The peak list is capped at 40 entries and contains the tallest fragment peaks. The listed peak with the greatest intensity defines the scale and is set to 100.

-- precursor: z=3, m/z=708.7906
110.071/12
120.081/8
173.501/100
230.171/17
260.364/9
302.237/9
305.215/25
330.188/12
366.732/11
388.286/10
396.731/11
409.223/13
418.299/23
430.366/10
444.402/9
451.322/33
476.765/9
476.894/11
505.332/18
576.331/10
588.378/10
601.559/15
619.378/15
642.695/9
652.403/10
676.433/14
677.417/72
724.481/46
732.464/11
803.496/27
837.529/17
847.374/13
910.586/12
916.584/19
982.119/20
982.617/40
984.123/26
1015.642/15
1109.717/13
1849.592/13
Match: [TMTpro]-LSNLALVK[TMTpro]PEK[TMTpro]
Assignment confidence: 99%
Competing matches: none
Formula: C79[13C]21H173N17[15N]6O25
Calculated monoisotopic mass: 2123.3500 Da
Explained intensity: 43%
Protein: Programmed cell death protein 5 (Pdcd5, P56812)
Position in protein: 56-66
Taxon: Mus musculus
Order taken from the database: P9-E10
Ion assignments: whole tag = 305.215, b1 = 418.299, y1 = 451.322, b2 = 505.332, b3 = 619.378, y3 = 677.417, b8^2 = 724.481, b4 = 732.464, b5 = 803.496, b10^2 = 837.529, b6 = 916.584, b7 = 1015.642, y4 = 1109.717

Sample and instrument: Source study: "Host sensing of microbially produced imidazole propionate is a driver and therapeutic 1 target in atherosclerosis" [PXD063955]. This sample is of Mus musculus origin. Cleaved with trypsin. Fragmentation was carried out by HCD, with Orbitrap Fusion as the instrument.